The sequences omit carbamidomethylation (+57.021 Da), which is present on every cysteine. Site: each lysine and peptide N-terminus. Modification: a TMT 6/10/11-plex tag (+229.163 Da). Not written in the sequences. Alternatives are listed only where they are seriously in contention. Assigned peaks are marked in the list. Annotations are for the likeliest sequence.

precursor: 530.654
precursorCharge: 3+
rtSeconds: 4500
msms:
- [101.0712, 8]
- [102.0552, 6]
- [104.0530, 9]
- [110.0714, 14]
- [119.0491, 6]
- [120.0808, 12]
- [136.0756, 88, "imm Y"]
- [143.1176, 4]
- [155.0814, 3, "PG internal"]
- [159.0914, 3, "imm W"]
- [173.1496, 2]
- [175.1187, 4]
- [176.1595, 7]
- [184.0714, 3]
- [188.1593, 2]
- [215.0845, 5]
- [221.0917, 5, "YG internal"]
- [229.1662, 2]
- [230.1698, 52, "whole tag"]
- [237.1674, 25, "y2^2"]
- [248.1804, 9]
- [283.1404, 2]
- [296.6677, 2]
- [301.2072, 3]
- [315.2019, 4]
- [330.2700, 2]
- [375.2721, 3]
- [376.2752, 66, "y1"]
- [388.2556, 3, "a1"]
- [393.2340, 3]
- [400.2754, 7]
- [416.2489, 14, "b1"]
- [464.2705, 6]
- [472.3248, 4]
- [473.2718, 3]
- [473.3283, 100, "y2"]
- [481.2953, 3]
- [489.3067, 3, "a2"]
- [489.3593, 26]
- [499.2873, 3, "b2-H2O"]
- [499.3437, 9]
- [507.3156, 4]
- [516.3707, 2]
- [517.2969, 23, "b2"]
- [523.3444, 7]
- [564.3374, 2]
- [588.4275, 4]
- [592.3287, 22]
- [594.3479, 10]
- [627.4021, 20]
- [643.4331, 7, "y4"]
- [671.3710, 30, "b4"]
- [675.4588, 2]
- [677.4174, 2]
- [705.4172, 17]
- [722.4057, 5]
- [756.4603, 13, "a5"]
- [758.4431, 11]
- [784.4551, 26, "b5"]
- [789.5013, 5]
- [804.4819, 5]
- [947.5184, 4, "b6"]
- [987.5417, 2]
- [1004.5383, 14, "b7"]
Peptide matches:
- WTPGLYGLPK: 99%
Calculated monoisotopic mass: 1588.9383 Da
Source protein: Fatty acid synthase (FASN, A0A669BQD2)
Location: 40-49
Species: Oreochromis niloticus
Precursor neutral mass: 1588.940 Da

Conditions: The sample was taken from Oreochromis niloticus niloticus. The sample: fraction: 10. The digesting enzyme was trypsin. Instrument and fragmentation method: Q Exactive, HCD.